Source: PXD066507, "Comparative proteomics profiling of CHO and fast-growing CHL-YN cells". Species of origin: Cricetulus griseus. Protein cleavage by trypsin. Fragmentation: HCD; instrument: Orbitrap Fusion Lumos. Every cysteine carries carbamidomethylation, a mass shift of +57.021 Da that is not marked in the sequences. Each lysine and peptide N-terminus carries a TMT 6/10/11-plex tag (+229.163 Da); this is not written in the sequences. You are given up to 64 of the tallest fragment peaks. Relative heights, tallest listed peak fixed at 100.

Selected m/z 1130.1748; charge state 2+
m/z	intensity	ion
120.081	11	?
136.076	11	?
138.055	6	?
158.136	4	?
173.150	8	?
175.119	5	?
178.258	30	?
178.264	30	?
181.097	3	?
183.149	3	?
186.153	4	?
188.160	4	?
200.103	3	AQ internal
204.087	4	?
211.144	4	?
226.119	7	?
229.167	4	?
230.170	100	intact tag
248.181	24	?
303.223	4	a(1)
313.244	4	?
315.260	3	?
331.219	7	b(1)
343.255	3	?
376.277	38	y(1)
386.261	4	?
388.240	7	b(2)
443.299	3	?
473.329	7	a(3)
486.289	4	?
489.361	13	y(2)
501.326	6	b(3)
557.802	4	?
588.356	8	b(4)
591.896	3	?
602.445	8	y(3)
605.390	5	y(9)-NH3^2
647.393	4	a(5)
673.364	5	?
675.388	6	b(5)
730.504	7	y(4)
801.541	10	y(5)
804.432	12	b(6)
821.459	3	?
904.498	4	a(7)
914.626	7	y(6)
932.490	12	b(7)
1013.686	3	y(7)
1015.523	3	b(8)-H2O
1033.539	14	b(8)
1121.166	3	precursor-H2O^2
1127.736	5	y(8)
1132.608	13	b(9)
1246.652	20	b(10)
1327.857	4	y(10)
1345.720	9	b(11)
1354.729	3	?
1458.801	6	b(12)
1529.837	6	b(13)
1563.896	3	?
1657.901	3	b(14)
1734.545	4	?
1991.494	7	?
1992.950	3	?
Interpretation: TGLSSEQTVNVLAQILK [confident, 99%]
PTMs: only the fixed ones | Formula: C94[13C]8H177N23[15N]2O31 | Calculated monoisotopic mass: 2258.3251 Da | Mass error: +4.4 ppm | Bonds covered: 16 of 16 | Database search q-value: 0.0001 | Protein: Transcription initiation factor IIF subunit alpha (Gtf2f1, A0A8C2LLC1) | Precursor neutral mass: 2258.335 Da